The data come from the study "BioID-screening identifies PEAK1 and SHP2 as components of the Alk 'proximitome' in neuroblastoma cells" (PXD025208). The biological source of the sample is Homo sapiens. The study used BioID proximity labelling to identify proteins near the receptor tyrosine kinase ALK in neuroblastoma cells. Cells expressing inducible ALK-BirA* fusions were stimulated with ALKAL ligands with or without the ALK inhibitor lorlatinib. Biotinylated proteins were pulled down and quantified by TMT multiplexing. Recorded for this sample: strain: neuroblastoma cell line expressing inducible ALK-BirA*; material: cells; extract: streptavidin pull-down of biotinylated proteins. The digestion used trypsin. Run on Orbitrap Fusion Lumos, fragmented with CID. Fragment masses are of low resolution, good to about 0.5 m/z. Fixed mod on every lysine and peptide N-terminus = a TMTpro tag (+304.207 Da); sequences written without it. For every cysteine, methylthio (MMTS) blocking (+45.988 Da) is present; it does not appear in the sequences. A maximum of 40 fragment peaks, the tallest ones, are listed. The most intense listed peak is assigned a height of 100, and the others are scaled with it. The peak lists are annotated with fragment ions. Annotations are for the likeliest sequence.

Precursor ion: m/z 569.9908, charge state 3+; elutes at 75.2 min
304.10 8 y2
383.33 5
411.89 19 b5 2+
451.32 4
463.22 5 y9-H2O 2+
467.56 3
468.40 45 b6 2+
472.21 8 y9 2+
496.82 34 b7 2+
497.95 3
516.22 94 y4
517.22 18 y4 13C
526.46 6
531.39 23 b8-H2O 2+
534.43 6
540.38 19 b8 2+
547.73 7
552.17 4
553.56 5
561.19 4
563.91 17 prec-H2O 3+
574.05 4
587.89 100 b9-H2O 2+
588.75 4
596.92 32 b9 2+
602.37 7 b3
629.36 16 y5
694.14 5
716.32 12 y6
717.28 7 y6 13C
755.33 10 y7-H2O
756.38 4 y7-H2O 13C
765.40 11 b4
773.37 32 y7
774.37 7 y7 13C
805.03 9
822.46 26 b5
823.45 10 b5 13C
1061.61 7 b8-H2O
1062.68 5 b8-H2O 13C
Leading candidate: IALYGLGSIPDER
Match confidence: almost certain, 99%
Calculated mass: 1706.9528 Da
Mass error: -1.3 ppm
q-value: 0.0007
Taxon: Homo sapiens
Neutral mass: 1706.951 Da
Order taken from the database: I1-L3, P10-D11, E12-R13